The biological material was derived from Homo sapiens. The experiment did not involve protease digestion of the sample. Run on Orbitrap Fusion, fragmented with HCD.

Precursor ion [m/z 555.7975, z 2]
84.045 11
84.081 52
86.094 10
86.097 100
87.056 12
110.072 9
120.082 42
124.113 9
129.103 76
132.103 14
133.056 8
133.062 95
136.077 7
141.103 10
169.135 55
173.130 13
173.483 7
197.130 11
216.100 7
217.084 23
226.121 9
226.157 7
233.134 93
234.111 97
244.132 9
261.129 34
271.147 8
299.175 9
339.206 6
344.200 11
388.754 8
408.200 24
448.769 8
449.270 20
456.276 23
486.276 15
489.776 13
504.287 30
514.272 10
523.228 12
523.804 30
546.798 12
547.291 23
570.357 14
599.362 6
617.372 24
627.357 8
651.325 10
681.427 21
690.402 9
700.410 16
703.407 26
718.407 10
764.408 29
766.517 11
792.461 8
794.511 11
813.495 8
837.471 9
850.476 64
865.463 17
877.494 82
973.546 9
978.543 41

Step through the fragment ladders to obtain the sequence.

The uncharged mass of the precursor at m/z 555.7975 (2+) is 1109.580 Da.

y series, C-terminal end first, starting from the mass of water plus a proton (19.018):
y1 133.062: +114.044 = N
y2 234.111: +101.049 = T
y 703.407: +469.296 = a gap that this step does not resolve
y 850.476: +147.069 = F
End of the y ladder to MH+: 260.11 = possibly L/I + M(+15.99), or P + Y

We read the b series from the N-terminus, starting from a proton (1.007):
b2 261.129: +260.122 = possibly L/I + M(+15.99), or P + Y
b3 408.200: +147.071 = F
b4 523.228: +115.028 = D
b5 651.325: +128.097 = K
b6 764.408: +113.083 = L/I
b7 877.494: +113.086 = L/I
b8 978.543: +101.049 = T
Delta mass, final b ion to full peptide (MH+ minus water): 114.03 = N

These steps get as far as <gap 260.122>FDKLLTN, leaving the gaps open. L = Leu or Ile.

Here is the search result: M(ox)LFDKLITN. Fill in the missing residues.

M(ox)L accounts for the 260.122 gap (calc. 260.119).
The peptide's calculated mass is 1109.579 Da.

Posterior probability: 0.99
Explained peaks: {"y1": 133.062, "y2": 234.111, "y6": 703.407, "y7": 850.476, "b2": 261.129, "b3": 408.200, "b4": 523.228, "b5": 651.325, "b6": 764.408, "b7": 877.494, "b8": 978.543, "b8++": 489.776, "y2-H2O": 216.100, "y2-NH3": 217.084, "b2-CH4SO": 197.130, "b3-CH4SO": 344.200, "b6-CH4SO": 700.410, "b7-CH4SO": 813.495, "a2": 233.134, "precursor-CH4SO++": 523.804, "precursor-H2O++": 546.798, "precursor-NH3++": 547.291, "internal DK": 244.132, "internal LFDK": 504.287, "Imm-K-NH3": 84.081, "Imm-L/I": 86.097, "Imm-N": 87.056, "Imm-F": 120.082}